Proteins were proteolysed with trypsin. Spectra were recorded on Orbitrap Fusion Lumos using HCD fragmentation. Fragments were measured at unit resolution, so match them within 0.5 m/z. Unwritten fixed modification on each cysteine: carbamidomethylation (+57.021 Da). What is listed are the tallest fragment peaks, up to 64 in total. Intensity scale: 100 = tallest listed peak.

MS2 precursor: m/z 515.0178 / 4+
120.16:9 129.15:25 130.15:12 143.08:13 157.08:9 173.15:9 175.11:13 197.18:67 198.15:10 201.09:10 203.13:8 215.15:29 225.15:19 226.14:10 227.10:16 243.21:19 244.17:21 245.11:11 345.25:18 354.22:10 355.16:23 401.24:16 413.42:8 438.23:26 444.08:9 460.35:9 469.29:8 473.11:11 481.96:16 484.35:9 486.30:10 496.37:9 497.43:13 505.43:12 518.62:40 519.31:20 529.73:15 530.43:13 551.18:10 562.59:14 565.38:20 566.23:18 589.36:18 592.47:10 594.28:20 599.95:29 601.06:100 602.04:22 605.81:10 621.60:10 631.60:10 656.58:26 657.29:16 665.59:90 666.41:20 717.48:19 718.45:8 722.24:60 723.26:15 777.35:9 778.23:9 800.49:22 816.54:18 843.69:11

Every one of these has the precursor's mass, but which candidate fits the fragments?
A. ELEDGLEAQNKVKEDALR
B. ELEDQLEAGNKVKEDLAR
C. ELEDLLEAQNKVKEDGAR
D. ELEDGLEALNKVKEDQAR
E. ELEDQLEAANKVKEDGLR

Best fit: E
How many b and y ions does each candidate match? 10 for A, 13 for B, 8 for C, 11 for D and 21 for E.

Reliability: firm
Annotation:
- y1, 175.11
- y3, 345.25
- y4, 460.35
- y5, 589.36
- y6, 717.48
- y7, 816.54
- y10 2+, 565.38
- y11 2+, 601.06
- y12 2+, 665.59
- y13 2+, 722.24
- y15 2+, 843.69
- b2, 243.21
- b11 2+, 621.60
- b2-H2O, 225.15
- b3-H2O, 354.22
- b4-H2O, 469.29
- y6 isotope, 718.45